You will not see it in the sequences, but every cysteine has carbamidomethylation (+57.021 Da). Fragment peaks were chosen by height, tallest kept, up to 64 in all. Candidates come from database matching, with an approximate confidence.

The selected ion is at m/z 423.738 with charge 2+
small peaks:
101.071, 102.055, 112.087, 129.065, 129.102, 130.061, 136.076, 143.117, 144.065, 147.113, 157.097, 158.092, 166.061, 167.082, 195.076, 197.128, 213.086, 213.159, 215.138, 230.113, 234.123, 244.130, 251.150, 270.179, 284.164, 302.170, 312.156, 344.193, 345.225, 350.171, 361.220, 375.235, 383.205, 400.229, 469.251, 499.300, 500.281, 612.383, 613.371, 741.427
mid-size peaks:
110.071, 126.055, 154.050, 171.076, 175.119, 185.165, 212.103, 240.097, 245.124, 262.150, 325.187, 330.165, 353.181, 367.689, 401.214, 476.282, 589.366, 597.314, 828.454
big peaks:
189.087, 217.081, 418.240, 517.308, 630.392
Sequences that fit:
#1 SEIVGVSR (99%)
Modified residues: none
Calculated monoisotopic mass: 845.4607 Da
Matched intensity: 75%
Precursor neutral mass: 845.461 Da
Order not shown by the fragments: S1-E2
Fragment matches:
E immonium	102.055
R-NH3 immonium	112.087
int VG-CO	129.102
int VG	157.097
y1-NH3	158.092
y1	175.119
int IV-CO	185.165
a2	189.087
int IV	213.159
b2	217.081
int GVS	244.130
y2-NH3	245.124
y2	262.150
int IVG	270.179
a3	302.170
b3-H2O	312.156
b3	330.165
y3-NH3	344.193
y3	361.220
y4-H2O	400.229
y4-NH3	401.214
y4	418.240
y5-H2O	499.300
y5-NH3	500.281
y5	517.308
y6-H2O	612.383
y6-NH3	613.371
y6	630.392
y7-H2O	741.427

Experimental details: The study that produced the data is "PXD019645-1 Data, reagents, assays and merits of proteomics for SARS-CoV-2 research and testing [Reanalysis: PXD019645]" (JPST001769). The proteins had been digested by trypsin. Instrument = Orbitrap Fusion Lumos.